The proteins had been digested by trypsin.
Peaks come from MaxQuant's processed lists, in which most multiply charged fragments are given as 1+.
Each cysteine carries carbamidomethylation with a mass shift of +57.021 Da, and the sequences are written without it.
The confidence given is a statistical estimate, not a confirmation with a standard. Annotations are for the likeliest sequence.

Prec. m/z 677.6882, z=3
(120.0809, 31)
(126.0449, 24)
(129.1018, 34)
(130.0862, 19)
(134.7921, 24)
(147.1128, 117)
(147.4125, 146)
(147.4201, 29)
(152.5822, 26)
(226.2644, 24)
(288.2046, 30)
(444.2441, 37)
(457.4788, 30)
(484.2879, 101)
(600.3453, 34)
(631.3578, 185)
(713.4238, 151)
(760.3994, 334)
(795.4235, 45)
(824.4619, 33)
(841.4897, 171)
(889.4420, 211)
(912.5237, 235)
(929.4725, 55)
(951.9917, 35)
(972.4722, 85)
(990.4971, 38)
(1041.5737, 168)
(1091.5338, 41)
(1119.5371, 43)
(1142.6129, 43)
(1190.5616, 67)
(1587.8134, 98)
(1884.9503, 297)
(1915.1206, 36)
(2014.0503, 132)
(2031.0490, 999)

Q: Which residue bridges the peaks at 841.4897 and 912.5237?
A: The gap is 71.0340, which matches alanine (A), residue mass 71.0371.

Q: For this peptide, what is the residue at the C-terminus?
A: Lysine, i.e. K.

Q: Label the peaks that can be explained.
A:
* 120.0809 = b2-NH3++
* 129.1018 = y1-H2O+
* 130.0862 = y1-NH3+
* 147.1128 = y1+
* 444.2441 = y4+
* 484.2879 = b4+
* 600.3453 = y5+
* 631.3578 = b5+
* 713.4238 = y6+
* 760.3994 = b6+
* 824.4619 = y7-NH3+
* 841.4897 = y7+
* 889.4420 = b7+
* 912.5237 = y8+
* 929.4725 = y16-NH3++
* 972.4722 = b8-H2O+
* 990.4971 = b8+
* 1041.5737 = y9+
* 1091.5338 = a9+
* 1119.5371 = b9+
* 1142.6129 = y10+
* 1190.5616 = b10+
* 1587.8134 = b13+
* 1884.9503 = b16+
* 2031.0490 = precursor+

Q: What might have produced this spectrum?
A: RVVEFEETEAQLRPAEK (confident, 99%)